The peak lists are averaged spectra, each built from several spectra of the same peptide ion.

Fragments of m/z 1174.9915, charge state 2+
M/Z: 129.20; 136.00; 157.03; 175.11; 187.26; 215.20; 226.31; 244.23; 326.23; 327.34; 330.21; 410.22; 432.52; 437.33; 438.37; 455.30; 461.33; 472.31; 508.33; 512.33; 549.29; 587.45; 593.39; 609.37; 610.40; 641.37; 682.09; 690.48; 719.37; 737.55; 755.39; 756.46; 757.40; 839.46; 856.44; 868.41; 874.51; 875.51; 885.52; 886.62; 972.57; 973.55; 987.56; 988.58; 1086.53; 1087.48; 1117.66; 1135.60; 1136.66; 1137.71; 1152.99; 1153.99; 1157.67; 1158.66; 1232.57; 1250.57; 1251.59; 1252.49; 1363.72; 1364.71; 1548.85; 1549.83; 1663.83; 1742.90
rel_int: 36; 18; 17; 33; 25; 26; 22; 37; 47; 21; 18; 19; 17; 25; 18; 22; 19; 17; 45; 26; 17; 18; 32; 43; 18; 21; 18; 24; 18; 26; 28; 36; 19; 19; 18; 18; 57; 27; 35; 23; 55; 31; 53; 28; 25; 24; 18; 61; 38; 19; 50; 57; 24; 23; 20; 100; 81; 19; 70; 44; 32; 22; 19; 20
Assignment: DVDQNNDGQIDYSEFTAMMR [confident, 99%]
Mods: none
Backbone bonds with an ion: 14 of 19
Order not fixed by the main ion series: D1-V2, Q4-N6, G8-Q9
Peak annotations: {"y1": 175.11, "a2": 187.26, "b2": 215.20, "b3": 330.21, "y3": 437.33, "y4": 508.33, "y5": 609.37, "y5 isotope": 610.40, "y12-H2O^2": 737.55, "y6": 756.46, "y6 isotope": 757.40, "y7-NH3": 868.41, "y7": 885.52, "y7 isotope": 886.62, "y8": 972.57, "y8 isotope": 973.55, "y19^2 or y9-H2O": 1117.66, "y9": 1135.60, "y9 isotope": 1136.66, "y10-H2O": 1232.57, "y10": 1250.57, "y10 isotope": 1251.59, "y11": 1363.72, "y11 isotope": 1364.71, "y13": 1548.85, "y13 isotope": 1549.83, "y14": 1663.83}

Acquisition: The sample originates from Zea mays. The data were collected using HCD fragmentation. Expect fragment mass errors of up to 0.5 m/z.